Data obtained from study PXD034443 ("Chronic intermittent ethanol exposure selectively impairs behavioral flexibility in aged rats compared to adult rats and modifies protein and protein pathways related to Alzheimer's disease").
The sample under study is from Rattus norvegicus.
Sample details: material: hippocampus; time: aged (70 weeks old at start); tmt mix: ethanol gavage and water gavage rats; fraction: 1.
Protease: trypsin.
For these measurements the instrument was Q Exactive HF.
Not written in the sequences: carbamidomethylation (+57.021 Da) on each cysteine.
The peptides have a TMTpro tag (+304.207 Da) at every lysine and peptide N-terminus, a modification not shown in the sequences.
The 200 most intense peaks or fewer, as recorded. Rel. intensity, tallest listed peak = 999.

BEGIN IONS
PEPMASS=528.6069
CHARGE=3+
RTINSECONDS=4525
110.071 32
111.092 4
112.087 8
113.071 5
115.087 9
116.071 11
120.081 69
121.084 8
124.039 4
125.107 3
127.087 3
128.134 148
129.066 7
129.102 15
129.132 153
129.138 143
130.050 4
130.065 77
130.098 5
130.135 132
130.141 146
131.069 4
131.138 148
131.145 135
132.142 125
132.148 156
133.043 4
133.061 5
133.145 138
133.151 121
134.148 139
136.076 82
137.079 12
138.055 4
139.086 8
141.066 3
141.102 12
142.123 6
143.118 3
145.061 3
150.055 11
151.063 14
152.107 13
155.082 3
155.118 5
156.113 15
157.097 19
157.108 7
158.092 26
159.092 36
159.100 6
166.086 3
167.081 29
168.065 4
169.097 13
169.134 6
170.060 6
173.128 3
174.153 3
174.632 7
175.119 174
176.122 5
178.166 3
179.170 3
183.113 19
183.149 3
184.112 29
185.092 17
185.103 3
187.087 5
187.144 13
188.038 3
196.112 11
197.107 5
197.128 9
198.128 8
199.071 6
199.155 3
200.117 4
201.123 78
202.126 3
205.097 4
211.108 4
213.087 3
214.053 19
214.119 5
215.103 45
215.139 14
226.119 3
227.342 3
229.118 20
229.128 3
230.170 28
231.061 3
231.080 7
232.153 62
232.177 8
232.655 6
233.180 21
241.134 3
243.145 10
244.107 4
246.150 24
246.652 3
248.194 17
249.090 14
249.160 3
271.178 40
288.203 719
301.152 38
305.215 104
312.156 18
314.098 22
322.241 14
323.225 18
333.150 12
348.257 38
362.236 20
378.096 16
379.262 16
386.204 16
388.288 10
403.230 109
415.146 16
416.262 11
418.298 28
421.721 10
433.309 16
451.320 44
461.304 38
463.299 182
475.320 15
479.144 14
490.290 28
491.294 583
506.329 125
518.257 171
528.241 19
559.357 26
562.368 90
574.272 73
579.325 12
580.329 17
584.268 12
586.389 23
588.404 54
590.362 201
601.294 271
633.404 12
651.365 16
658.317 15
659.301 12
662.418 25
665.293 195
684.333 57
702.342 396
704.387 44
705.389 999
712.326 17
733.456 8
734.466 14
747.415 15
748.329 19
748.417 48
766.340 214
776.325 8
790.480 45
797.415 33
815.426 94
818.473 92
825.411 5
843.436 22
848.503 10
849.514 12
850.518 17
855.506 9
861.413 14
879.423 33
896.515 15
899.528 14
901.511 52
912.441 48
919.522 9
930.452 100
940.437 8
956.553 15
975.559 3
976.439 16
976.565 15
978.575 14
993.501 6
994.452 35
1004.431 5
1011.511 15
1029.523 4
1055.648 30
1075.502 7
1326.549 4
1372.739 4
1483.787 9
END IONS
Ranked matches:
1. WVDLTM[+15.9949]DDIR [confident, 99%]
Mods: oxidation on M6
Elemental formula: C63[13C]7H111N15[15N]2O22S
Theoretical neutral mass: 1582.7986 Da
Precursor error: +0.2 ppm
Share of listed intensity explained: 76%
Protein: Phosphatidylinositol transfer protein alpha isoform (Pitpna, P16446)
Organism: Rattus norvegicus
Peak labels:
| m/z | ion |
|---|---|
| 175.119 | y1 |
| 288.203 | y2 |
| 403.230 | y3 |
| 518.257 | y4 |
| 665.293 | y5 |
| 333.150 | y5++ |
| 766.340 | y6 |
| 879.423 | y7 |
| 994.452 | y8 |
| 491.294 | b1 |
| 590.362 | b2 |
| 705.389 | b3 |
| 818.473 | b4 |
| 919.522 | b5 |
| 157.108 | y1-H2O |
| 158.092 | y1-NH3 |
| 271.178 | y2-NH3 |
| 386.204 | y3-NH3 |
| 601.294 | y5-CH4SO |
| 301.152 | y5-CH4SO++ |
| 702.342 | y6-CH4SO |
| 748.329 | y6-H2O |
| 815.426 | y7-CH4SO |
| 861.413 | y7-H2O |
| 930.452 | y8-CH4SO |
| 976.439 | y8-H2O |
| 1029.523 | y9-CH4SO |
| 1075.502 | y9-H2O |
| 901.511 | b5-H2O |
| 463.299 | a1 |
| 562.368 | a2 |
| 790.480 | a4 |
| 187.144 | int. LT-CO |
| 197.128 | int. LT-H2O |
| 201.123 | int. DL-CO |
| 215.103 | int. VD |
| 215.139 | int. LT |
| 229.118 | int. DL |
| 231.061 | int. DD |
| 231.080 | int. TM[+15.9949]-H2O |
| 249.090 | int. TM[+15.9949] |
| 378.096 | int. M[+15.9949]DD |
| 479.144 | int. TM[+15.9949]DD |
| 112.087 | imm(R-NH3) |
| 159.092 | imm(W) |
| 305.215 | intact tag |
| 128.134 | reporter ion |
| 129.132 | reporter ion |
| 129.138 | reporter ion |
| 130.135 | reporter ion |
| 130.141 | reporter ion |
| 131.138 | reporter ion |
| 131.145 | reporter ion |
| 132.142 | reporter ion |
| 132.148 | reporter ion |
| 133.145 | reporter ion |
| 133.151 | reporter ion |
| 134.148 | reporter ion |
| 176.122 | y1 13C |
| 202.126 | int. DL-CO 13C |